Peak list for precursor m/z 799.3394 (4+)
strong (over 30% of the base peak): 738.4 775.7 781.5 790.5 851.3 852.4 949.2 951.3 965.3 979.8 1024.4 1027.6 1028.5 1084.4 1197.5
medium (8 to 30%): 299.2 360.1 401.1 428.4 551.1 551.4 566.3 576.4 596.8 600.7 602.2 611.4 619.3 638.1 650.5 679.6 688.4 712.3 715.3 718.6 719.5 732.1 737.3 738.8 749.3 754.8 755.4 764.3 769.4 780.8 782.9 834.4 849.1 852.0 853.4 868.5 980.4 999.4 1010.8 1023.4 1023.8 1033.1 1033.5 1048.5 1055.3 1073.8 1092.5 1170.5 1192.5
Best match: AGAC[Carbamidomethyl]STC[Carbamidomethyl]AGIVTSGTVDQSDGSFLDEDQM[Oxidation]AK (prob. 90%)
Mods: carbamidomethylation on C4, carbamidomethylation on C7 and oxidation on M29 | Calculated mass: 3193.3486 Da | Matched intensity: 28% | Bonds covered: 10 of 30 | Organism: Prymnesium parvum | Precursor neutral mass: 3193.328 Da | Residues whose order the peaks leave open: A1-C4, S5-I10, T15-V16, D17-F23, E26-K31
Assignments:
- b4, 360.1
- y6, 737.3
- b16-H2O(2+), 738.4
- y7-H2O, 834.4
- y15(2+), 851.3
- y7, 852.4
- y7 13C, 853.4
- b10, 949.2
- y17(2+), 951.3
- y8, 965.3
- y18(2+), 979.8
- y19(2+), 1023.8
- b22-H2O(2+), 1033.1
- b11, 1048.5

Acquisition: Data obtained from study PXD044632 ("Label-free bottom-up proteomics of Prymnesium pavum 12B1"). Biological source: Prymnesium parvum. Sample conditions: strain: 12B1; material: lyophilized cell pellet; extract: tryptic peptides (urea/SDS lysate). The sample was digested using trypsin. Recorded with CID fragmentation (instrument: Orbitrap Fusion). Fragment m/z values are accurate only to about 0.5.